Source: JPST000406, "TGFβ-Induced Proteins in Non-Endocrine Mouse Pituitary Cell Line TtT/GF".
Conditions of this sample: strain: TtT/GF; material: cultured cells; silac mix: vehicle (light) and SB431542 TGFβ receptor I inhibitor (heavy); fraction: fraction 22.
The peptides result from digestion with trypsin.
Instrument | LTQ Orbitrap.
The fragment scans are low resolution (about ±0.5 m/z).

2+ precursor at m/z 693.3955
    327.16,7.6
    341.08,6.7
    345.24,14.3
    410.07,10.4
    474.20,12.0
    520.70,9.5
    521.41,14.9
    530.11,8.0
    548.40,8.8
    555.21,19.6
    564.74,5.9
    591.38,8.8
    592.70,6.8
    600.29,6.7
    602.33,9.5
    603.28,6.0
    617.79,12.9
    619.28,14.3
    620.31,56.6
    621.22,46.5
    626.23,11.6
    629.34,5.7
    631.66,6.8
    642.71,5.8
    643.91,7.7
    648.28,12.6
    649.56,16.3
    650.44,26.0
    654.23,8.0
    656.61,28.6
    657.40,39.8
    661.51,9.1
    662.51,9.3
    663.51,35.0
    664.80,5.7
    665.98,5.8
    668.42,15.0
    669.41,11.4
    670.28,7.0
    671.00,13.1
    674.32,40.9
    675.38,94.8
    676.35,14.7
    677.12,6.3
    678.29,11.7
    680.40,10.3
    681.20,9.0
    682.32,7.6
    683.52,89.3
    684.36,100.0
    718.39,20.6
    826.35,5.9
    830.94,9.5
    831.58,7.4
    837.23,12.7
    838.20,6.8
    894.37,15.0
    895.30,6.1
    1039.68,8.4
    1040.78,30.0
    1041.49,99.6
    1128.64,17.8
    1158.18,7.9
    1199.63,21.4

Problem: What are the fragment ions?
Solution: 341.08 -> y(3), 718.39 -> y(6), 1041.49 -> y(9), 521.41 -> y(9) 2+, 1128.64 -> y(10), 564.74 -> y(10) 2+, 1199.63 -> y(11), 600.29 -> y(11) 2+, 643.91 -> y(12) 2+, 345.24 -> b(4), 668.42 -> b(7), 327.16 -> b(4)-H2O, 650.44 -> b(7)-H2O, 555.21 -> y(5) or b(6), 684.36 -> parent-H2O 2+

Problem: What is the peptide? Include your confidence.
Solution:
- VSASPLLYTLMGK[Label:13C(6)] 99%

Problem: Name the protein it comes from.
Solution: Transferrin receptor protein 1 (Tfrc, Q62351), residues 499 to 511.

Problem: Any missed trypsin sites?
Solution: None.